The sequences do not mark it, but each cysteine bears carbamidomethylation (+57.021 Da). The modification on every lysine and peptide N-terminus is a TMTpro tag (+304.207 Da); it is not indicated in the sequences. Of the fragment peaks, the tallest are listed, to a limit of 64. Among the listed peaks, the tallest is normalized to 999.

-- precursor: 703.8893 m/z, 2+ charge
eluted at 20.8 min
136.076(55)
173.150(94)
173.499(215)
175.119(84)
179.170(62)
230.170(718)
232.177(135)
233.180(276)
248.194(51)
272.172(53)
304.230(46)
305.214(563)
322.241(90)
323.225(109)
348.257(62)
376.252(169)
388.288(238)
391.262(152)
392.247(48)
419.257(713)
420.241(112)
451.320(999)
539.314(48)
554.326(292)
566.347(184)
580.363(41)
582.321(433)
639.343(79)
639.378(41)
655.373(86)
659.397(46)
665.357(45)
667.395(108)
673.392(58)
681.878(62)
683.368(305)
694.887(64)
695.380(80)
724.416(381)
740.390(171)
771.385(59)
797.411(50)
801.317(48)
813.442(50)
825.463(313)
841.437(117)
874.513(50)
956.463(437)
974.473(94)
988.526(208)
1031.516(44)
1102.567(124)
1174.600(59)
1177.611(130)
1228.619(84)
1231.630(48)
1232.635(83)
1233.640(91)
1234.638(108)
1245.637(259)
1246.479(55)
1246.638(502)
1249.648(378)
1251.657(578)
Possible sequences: {"NYTGTDK": 0.99}
Mods: only the fixed ones | Elemental formula: C49[13C]14H101N11[15N]4O20 | Calculated monoisotopic mass: 1405.7698 Da | Mass error: -4.1 ppm | Share of listed intensity explained: 50% | Cleavages seen: 6 of 6 | Source protein: Protein phosphatase 4, regulatory subunit 2 (Ppp4r2, D4A8H5) | Position in protein: 114-120 | Residues whose order the peaks leave open: none
Peak identities:
136.076,Imm-Y
305.214,cleaved tag
391.262,a1
419.257,b1
451.320,y1
554.326,a2
566.347,y2
582.321,b2
655.373,a3
665.357,b3-18
667.395,y3
683.368,b3
694.887,p-18(2+)
695.380,p-17(2+)
724.416,y4
740.390,b4
813.442,a5
825.463,y5
841.437,b5
956.463,b6
988.526,y6

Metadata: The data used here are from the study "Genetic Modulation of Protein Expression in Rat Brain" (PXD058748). The sample comes from Rattus norvegicus. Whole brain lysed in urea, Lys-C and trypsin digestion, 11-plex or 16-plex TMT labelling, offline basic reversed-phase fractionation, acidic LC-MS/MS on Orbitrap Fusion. Sample conditions: material: whole brain. Digest: trypsin. Acquired on Orbitrap Fusion with HCD.